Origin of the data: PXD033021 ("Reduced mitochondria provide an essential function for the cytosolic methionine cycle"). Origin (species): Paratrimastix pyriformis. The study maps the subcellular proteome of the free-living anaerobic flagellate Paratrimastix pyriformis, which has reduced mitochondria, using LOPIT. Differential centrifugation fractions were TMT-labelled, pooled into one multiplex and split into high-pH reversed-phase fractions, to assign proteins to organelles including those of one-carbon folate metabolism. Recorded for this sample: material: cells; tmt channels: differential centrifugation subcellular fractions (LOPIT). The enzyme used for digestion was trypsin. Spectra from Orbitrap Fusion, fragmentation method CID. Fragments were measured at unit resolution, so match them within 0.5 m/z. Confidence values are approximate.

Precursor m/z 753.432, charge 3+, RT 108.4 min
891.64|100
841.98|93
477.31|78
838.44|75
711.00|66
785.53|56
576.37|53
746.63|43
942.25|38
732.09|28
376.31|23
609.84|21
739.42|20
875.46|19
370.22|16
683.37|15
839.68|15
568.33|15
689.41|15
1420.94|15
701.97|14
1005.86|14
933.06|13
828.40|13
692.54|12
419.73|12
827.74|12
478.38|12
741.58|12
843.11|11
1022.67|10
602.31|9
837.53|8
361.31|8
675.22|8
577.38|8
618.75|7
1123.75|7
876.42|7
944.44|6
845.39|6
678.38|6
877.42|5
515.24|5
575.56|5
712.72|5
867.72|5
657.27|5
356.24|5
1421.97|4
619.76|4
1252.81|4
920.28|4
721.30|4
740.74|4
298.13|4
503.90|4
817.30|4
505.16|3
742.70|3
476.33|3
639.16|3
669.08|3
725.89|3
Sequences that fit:
* [+229.1629]-SVVSHVPAETFEGLVTK[+229.1629] | 0.99
Share of listed intensity explained: 78%
Bond coverage: 13 of 16
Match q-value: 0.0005
Protein: DNA repair protein RAD50 (PAPYR_561, A0ABQ8UTX3)
Protein positions: 138-154
Taxon: Paratrimastix pyriformis
Precursor neutral mass: 2257.274 Da
Peptide ends: one end was not made by the enzyme
Annotated peaks:
370.22: b5 2+
376.31: y1
419.73: b6 2+
477.31: y2
478.38: y2 M+1
503.90: b8 2+
515.24: b3
568.33: b9 2+
576.37: y3
577.38: y3 M+1
602.31: b4
609.84: b10-H2O 2+
618.75: b10 2+
683.37: b11-H2O 2+
689.41: y4
692.54: b11 2+
701.97: y11-H2O 2+
711.00: y11 2+
739.42: b5
746.63: y5
785.53: b13 2+
838.44: b6
841.98: b14 2+
875.46: y6
876.42: y6 M+1
891.64: b15 2+
933.06: b16-H2O 2+
942.25: b16 2+
1022.67: y7
1123.75: y8
1252.81: y9